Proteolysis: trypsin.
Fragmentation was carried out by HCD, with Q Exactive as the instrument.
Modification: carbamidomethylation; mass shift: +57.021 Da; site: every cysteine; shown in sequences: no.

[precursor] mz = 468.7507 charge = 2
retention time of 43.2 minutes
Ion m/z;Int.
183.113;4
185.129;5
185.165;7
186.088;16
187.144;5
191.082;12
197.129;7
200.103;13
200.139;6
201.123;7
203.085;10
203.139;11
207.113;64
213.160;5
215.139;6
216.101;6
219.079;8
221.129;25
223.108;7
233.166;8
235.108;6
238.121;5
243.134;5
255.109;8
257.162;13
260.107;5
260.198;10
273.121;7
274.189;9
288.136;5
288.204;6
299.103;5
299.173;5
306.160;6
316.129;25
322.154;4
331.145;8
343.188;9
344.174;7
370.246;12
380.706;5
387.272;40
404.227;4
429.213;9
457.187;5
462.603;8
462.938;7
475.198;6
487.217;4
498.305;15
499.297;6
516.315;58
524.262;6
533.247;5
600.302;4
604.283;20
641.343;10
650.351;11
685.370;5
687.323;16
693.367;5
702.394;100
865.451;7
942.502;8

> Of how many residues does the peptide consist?
7 amino acid residues.

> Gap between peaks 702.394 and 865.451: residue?
gap=163.057; residue=tyrosine (Y); residue mass=163.063

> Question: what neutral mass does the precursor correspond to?
935.487 Da, the result of (m/z minus 1.00728) times 2.

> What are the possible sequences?
AYWELVR
Estimated probability: 0.99

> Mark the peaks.
702.394 -> y5; 207.113 -> a2; 516.315 -> y4; 387.272 -> y3; 316.129 -> internal WE; 498.305 -> y4-H2O; 257.162 -> y2-NH3; 370.246 -> y3-NH3; 429.213 -> internal WEL; 274.189 -> y2; 343.188 -> y5-NH3^2+; 865.451 -> y6; 185.165 -> internal LV-CO; 215.139 -> internal EL-CO; 235.108 -> b2; 685.370 -> y5-NH3; 288.136 -> internal WE-CO; 213.160 -> internal LV; 243.134 -> internal EL